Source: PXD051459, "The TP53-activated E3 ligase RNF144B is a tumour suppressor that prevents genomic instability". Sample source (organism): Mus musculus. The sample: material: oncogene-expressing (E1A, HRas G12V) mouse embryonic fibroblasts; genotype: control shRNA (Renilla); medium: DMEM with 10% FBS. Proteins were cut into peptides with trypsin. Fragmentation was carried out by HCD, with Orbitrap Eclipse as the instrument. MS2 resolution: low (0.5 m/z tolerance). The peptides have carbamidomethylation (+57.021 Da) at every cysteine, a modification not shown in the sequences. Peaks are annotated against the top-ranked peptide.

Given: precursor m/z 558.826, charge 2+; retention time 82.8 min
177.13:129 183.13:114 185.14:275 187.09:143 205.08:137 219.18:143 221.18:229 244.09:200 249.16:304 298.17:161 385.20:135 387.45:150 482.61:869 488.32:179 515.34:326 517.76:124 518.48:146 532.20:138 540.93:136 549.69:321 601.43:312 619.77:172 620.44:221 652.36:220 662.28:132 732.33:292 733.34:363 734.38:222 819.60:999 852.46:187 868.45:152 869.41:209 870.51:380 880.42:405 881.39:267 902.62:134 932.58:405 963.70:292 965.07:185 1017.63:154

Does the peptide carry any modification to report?
No, none to report.

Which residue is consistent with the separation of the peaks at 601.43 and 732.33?
Here the gap is 130.90, a match for methionine (M) with its residue mass of 131.04.

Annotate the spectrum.
y4 at 488.32, y5 at 601.43, y6 at 732.33, y7 at 819.60, y8 at 932.58, y9++ at 515.34, b2 at 185.14, b3 at 298.17, b4 at 385.20, prec-H2O++ at 549.69

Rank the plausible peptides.
1) SPLSMLTLVR - firm, 99%

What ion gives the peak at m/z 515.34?
The ion y9++ accounts for m/z 515.34: the last 9 residues (PLSMLTLVR), charge 2+.